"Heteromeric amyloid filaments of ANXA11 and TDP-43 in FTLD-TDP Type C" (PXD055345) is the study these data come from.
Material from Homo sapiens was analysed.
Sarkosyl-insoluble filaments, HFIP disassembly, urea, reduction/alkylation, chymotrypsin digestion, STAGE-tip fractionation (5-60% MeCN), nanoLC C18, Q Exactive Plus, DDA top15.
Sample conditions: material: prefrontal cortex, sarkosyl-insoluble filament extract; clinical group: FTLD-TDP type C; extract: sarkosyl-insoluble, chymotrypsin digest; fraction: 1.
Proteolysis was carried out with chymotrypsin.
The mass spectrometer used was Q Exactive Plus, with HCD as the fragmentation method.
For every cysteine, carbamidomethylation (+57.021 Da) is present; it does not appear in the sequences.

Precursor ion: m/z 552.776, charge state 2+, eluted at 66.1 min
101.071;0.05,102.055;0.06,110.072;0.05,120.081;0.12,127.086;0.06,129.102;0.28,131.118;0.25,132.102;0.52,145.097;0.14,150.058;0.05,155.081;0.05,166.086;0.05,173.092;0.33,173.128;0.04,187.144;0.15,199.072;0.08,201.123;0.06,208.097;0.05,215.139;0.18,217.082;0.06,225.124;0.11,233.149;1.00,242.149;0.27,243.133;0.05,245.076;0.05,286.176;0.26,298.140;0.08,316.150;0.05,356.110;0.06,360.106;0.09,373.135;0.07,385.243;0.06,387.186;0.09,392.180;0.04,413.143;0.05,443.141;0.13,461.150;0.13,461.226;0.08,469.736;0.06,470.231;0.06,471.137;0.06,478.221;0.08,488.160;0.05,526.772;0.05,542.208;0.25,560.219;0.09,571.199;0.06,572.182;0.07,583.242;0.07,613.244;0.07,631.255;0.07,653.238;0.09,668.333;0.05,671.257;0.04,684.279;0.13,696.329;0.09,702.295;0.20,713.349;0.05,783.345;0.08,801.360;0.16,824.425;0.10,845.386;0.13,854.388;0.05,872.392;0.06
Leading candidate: LQDEDTVATL (confidence 0.99)
Molecular formula: C46H77N11O20
Monoisotopic mass: 1103.5346 Da
From protein: 2',3'-cyclic-nucleotide 3'-phosphodiesterase (CNP, P09543)
Location: 37-46
Order not shown by the fragments: L1-Q2, D3-T6
Annotation: imm Q = 101.07, imm E = 102.06, y1 = 132.10, internal AT-CO = 145.10, internal AT-H2O = 155.08, internal AT = 173.09, internal TV-CO = 173.13, internal DT-H2O = 199.07, internal TV = 201.12, y2-H2O = 215.14, internal DT = 217.08, b2-NH3 = 225.12, y2 = 233.15, b2 = 242.15, internal DE = 245.08, y3-H2O = 286.18, internal DTV-H2O = 298.14, internal DTV = 316.15, internal DED = 360.11, internal QDE = 373.14, y4-H2O = 385.24, internal DTVA = 387.19, internal DEDT = 461.15, internal QDED = 488.16, b6-H2O = 684.28, b6 = 702.30, b7-H2O = 783.35, b7 = 801.36, y8-H2O = 845.39, b8-H2O = 854.39, b8 = 872.39